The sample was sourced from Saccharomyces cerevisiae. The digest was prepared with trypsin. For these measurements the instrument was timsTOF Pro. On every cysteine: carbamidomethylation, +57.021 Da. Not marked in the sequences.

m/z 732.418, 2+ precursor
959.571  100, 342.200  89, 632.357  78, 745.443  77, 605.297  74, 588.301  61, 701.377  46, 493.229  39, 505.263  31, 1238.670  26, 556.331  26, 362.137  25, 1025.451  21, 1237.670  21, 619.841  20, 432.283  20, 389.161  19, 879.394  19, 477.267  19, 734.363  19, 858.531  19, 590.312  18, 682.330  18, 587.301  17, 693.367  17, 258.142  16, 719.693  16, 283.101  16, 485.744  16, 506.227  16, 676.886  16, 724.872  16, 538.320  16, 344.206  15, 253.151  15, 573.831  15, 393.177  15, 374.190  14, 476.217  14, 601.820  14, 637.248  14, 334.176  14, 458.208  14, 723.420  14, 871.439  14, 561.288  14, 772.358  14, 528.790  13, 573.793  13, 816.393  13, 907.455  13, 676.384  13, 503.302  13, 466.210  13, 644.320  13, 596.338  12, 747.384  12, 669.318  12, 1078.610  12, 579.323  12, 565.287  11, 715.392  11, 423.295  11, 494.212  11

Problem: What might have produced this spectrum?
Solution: ILDYTIIEATAIK - very strong, 99%

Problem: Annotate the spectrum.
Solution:
mz,ion
342.200,b3
432.283,y4
477.267,a4
493.229,int LDYT
505.263,b4
588.301,b5-H2O
632.357,y6
701.377,b6-H2O
723.420,precursor-H2O^2
745.443,y7
858.531,y8
959.571,y9
1237.670,y11
1238.670,y11 13C

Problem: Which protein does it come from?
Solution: Acetyl-CoA hydrolase (ACH1, P32316), residues 139 to 151.

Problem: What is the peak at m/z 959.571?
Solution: Identity of m/z 959.571: y9 - the last 9 residues (TIIEATAIK), charge 1+.

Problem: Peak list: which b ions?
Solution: b3 and b4.

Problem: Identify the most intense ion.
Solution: The m/z 959.571 peak is y9, meaning the last 9 residues (TIIEATAIK), charge 1+.